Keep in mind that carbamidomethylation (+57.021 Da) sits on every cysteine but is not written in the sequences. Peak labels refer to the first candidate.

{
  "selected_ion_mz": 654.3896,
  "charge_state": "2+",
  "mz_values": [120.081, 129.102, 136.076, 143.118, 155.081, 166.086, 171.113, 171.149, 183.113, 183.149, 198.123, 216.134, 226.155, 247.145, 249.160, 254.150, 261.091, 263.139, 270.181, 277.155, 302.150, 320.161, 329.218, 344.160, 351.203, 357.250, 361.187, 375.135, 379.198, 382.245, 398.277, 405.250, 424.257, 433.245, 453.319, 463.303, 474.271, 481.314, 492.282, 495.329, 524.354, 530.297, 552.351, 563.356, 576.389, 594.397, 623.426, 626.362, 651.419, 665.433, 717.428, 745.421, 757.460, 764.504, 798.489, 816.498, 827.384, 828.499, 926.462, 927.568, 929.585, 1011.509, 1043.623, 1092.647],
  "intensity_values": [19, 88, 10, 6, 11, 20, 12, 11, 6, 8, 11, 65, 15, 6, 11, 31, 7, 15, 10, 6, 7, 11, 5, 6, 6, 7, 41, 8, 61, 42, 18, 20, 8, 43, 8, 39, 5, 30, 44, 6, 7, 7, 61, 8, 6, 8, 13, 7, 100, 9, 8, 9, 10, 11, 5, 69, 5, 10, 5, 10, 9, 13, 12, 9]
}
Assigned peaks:
m/z 120.081: imm(F)
m/z 136.076: imm(Y)
m/z 166.086: y1
m/z 198.123: b2-H2O
m/z 216.134: b2
m/z 247.145: y2-H2O
m/z 254.150: int. PGV
m/z 270.181: int. VAV
m/z 351.203: a3
m/z 361.187: b3-H2O
m/z 379.198: b3
m/z 382.245: int. PGVK
m/z 398.277: int. VKVA
m/z 405.250: int. KYL
m/z 474.271: b4-H2O
m/z 481.314: int. PGVKV
m/z 492.282: b4
m/z 552.351: int. PGVKVA
m/z 563.356: y5
m/z 717.428: a7
m/z 745.421: b7
m/z 816.498: y8
m/z 929.585: y9
m/z 1043.623: b10
m/z 1092.647: y10
Top candidate: SKYLPGVKVAVF
Confidence in the match: 99%
PTMs: none
Elemental formula: C64H102N14O15
Intensity explained: 52%
Bond coverage: 6 of 11
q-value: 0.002
Organism: Caenorhabditis elegans
Measured neutral mass: 1306.765 Da

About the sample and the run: The sample was sourced from Caenorhabditis elegans. Sample details: strain: syp-4::ha(ie29); gfp::cosa-1(meIs8); genotype: HA-tagged SYP-4, GFP-tagged COSA-1; material: meiotic nuclei from germline; time: young adult (48 hours after L1); medium: peptone-enriched nematode growth medium with E. coli OP50; treatment: bait: anti-HA antibody (SYP-4::HA); extract: anti-HA immunoprecipitation, in-gel digestion. Protease for the digest: chymotrypsin.